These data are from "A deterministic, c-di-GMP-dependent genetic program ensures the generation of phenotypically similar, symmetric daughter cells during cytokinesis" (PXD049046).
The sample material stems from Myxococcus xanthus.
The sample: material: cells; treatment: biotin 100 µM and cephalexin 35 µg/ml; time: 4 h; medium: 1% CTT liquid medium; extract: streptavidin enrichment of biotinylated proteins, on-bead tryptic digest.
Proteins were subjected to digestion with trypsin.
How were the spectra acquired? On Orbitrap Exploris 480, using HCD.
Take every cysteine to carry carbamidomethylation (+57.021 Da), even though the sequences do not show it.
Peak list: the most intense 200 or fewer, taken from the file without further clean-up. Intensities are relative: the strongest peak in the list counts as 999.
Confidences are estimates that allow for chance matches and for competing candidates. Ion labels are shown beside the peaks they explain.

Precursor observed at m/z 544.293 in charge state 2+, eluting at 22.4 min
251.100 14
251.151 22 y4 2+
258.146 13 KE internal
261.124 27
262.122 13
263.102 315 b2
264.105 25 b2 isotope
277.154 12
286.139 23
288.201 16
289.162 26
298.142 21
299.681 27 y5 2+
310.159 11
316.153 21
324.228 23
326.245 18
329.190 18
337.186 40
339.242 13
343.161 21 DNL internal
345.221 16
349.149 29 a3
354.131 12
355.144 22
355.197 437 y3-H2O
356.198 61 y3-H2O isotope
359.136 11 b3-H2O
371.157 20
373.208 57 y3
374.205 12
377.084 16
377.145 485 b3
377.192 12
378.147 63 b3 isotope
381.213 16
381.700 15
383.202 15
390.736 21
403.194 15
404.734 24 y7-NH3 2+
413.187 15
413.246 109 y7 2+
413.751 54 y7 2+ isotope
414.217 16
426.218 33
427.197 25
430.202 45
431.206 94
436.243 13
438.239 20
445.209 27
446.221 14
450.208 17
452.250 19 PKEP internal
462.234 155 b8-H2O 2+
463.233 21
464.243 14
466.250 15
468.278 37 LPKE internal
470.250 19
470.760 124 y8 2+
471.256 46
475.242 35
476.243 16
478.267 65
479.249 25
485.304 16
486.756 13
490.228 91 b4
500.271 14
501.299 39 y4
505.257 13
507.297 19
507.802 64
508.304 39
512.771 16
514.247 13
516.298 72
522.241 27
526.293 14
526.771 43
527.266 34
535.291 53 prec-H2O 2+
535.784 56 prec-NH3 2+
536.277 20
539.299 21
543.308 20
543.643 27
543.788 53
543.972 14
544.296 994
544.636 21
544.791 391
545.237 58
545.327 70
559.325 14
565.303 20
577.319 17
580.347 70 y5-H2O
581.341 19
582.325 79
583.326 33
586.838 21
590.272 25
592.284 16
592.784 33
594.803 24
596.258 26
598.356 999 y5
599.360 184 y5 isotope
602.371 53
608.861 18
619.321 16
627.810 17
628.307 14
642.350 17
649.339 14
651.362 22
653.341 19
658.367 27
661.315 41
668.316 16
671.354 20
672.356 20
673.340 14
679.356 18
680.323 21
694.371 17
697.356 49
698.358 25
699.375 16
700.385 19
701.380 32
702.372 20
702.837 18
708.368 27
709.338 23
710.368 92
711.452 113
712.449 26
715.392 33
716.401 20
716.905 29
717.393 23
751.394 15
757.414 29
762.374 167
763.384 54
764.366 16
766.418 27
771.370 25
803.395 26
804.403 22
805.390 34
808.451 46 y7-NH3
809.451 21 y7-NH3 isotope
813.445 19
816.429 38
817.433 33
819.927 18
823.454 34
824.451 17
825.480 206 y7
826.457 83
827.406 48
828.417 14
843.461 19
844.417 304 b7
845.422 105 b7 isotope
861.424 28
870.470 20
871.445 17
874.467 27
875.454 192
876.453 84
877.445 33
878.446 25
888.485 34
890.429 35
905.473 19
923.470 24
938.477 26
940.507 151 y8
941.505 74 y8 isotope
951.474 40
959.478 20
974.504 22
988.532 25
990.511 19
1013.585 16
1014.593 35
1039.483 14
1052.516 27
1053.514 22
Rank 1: FDNLPKEPK
Match probability: 99%
Modifications: none
Formula: C50H78N12O15
Intensity explained: 43%
Protein match: Aconitate hydratase (acnA, A0A7Y4IGI1)
Residues: 664-672
Organism: Myxococcus xanthus
Observed mass: 1086.571 Da